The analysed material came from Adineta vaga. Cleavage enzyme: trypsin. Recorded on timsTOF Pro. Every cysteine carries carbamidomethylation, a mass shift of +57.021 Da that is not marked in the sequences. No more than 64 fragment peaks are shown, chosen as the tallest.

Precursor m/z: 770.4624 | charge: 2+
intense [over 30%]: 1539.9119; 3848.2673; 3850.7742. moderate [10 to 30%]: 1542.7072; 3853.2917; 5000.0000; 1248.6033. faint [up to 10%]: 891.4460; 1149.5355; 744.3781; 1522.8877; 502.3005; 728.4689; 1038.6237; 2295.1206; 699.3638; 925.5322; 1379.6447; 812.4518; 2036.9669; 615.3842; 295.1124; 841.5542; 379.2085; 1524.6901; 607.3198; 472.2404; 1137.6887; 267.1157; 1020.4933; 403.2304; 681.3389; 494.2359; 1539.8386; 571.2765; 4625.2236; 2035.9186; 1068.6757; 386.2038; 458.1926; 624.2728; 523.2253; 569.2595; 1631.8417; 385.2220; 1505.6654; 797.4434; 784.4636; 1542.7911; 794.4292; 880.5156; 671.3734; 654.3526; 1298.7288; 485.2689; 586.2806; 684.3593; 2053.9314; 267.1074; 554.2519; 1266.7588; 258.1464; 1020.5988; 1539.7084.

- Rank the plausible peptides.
  KLDDNLLLIVQQK
Reliability: almost certain

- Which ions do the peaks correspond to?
  y2-17 258.1464, y3-18 385.2220, y3-17 386.2038, y3 403.2304, b4 472.2404, y4-17 485.2689, y4 502.3005, b5-17 569.2595, b5 586.2806, y5 615.3842, a6 671.3734, b6 699.3638, y6 728.4689, b7-18 794.4292, b7 812.4518, y7 841.5542, b8 925.5322, b9-18 1020.5988, b9 1038.6237, y9 1068.6757, b10 1137.6887, y11 1298.7288, p 1539.9119

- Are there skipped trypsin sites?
  Yes: after K1 (1 in all).

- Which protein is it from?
  glycerol kinase (EDS130_LOCUS2953, A0A813Q9M9, Adineta ricciae), residues 789 to 801; number of other genes with the same peptide: 1.

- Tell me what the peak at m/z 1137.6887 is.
  m/z 1137.6887 corresponds to b10, i.e. the first 10 residues (KLDDNLLLIV), charge 1+.

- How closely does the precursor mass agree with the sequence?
  Error +4.6 ppm vs. calculated m/z 770.4589.